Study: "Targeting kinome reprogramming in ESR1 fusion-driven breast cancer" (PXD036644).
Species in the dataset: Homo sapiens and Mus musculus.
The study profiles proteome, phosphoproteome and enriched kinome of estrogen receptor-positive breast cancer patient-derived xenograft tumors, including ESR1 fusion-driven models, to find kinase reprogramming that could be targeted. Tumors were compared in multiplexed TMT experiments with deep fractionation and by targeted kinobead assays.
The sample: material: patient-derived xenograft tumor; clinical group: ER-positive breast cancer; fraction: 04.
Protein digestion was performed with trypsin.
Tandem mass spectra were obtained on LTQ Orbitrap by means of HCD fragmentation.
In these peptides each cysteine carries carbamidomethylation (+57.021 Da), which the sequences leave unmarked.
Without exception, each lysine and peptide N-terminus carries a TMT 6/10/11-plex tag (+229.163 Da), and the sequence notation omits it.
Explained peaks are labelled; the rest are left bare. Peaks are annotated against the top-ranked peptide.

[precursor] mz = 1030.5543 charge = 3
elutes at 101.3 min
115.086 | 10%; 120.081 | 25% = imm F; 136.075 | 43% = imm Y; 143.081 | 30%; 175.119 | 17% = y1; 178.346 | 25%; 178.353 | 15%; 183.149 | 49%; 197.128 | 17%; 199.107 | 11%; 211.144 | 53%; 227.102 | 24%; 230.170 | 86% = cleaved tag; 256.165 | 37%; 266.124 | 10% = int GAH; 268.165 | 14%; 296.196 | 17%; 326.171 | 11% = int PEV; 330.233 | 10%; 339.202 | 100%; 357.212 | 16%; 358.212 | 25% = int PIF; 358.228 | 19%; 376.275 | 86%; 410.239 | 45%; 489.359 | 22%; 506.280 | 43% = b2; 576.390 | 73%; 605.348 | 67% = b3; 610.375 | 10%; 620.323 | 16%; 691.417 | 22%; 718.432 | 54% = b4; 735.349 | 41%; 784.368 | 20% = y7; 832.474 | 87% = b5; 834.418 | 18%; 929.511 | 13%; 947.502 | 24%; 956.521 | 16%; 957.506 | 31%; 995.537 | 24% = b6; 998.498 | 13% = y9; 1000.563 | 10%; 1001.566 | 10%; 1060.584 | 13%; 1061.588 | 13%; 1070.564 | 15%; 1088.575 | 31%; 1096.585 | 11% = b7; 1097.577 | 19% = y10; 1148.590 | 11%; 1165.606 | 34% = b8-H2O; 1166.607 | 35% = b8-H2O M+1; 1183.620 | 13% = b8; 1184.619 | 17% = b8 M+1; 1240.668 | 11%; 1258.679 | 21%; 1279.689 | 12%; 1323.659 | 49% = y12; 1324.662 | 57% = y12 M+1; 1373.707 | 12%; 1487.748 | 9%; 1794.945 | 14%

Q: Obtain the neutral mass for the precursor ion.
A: M = (m/z − 1.00728) × 3 = 3088.641 Da.

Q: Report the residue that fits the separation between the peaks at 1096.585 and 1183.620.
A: The peaks are 87.035 apart, matching serine (S) with residue mass 87.032.

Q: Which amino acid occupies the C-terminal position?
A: Arginine [R].

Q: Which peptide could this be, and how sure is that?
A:
* FEVLNYTSIPIFLPEVTIGAHQTDR (0.99)

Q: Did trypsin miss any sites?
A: None were missed.

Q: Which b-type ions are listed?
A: b2, b3, b4, b5, b6, b7 and b8.